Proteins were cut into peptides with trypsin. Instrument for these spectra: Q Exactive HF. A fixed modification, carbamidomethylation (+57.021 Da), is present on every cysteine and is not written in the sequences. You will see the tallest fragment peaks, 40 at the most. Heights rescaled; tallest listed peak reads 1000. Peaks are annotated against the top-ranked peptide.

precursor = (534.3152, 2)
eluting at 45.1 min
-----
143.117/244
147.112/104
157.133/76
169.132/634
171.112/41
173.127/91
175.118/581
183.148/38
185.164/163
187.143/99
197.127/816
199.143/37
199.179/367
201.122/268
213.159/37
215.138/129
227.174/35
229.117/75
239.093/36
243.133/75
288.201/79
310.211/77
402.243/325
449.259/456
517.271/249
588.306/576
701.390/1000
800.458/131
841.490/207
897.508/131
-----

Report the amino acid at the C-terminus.
Arginine [R].

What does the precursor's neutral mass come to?
By the relation M = (m/z − 1.00728) × 2, M is 1066.616 Da.

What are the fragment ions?
175.12: y1 +R; 288.20: y2 +I; 402.24: y4 +GG; 517.27: y5 +D; 588.31: y6 +A; 701.39: y7 +I; 800.46: y8 +V; 897.51: y9 +P; 449.26: y9++; 171.11: b2 +GI; 143.12: a2; 169.13: internal PV-CO; 185.16: internal VI-CO; 197.13: internal PV; 213.16: internal VI; 310.21: internal IPV

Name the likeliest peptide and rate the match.
GIPVIADGGIR (confidence 0.99)

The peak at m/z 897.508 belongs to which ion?
The m/z 897.508 peak is y9, meaning the last 9 residues (PVIADGGIR), charge 1+.

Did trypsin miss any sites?
No site was missed.